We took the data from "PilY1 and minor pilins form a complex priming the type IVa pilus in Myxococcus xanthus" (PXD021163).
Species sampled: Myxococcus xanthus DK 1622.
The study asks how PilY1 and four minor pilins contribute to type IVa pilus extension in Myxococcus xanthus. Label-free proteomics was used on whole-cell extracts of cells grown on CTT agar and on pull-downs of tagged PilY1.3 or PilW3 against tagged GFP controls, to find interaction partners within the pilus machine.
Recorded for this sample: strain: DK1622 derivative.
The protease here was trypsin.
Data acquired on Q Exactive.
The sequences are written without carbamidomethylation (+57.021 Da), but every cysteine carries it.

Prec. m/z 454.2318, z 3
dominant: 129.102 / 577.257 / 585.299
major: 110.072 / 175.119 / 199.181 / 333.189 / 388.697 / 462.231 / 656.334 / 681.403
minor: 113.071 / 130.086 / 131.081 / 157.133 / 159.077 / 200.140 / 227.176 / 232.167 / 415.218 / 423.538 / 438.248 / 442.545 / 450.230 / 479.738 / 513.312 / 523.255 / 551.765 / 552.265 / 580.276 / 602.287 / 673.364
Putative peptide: ALREDAKDEGTR
Conf.: 99%
Also possible: nothing close
Modifications: none
Calculated mass: 1359.6743 Da
Precursor error: -0.5 ppm
Intensity explained: 49%
Precursor neutral mass: 1359.674 Da
Assigned peaks:
mz,ion
585.299,b5
577.257,y5
175.119,y1
333.189,y3
462.231,y4
388.697,y7(2+)
656.334,b6
157.133,a2
200.140,int(AK)
159.077,int(GT)
131.081,int(GT-CO)
580.276,y10-NH3(2+)
450.230,b8(2+)